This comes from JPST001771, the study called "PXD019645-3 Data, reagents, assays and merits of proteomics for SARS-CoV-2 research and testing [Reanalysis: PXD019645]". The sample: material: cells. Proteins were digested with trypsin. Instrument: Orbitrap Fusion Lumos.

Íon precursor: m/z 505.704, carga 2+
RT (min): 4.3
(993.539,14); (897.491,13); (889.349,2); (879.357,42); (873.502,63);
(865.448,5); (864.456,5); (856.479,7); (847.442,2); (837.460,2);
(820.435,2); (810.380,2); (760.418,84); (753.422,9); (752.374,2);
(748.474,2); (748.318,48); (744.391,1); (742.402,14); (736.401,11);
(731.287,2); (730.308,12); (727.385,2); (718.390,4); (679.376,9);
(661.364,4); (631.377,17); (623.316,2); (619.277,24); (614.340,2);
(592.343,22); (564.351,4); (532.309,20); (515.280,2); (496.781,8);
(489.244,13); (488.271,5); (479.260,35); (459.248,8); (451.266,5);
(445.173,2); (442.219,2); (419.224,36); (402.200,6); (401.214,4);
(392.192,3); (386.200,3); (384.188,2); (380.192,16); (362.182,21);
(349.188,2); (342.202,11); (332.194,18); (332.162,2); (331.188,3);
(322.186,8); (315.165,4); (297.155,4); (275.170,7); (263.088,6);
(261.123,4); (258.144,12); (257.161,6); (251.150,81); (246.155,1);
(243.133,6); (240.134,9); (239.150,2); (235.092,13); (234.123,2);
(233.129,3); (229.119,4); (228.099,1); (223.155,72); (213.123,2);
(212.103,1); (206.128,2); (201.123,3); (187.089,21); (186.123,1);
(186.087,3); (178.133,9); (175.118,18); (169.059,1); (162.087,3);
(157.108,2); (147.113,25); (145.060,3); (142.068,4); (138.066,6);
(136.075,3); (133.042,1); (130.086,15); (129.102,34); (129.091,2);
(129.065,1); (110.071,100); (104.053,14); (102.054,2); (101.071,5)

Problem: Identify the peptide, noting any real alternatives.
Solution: MMEC(cam)HFR 0.99

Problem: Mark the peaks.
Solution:
immonium E 102.054
immonium M 104.053
immonium H 110.071
immonium C(cam) 133.042
y1-18 157.108
y1 175.118
a2 235.092
b2 263.088
y2 322.186
y3-17 442.219
y3 459.248
y4 619.277
y5-18 730.308
y5-17 731.287
y5 748.318
y6 879.357

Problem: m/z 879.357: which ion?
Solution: The m/z 879.357 peak is y6, meaning the last 6 residues (MECHFR), charge 1+.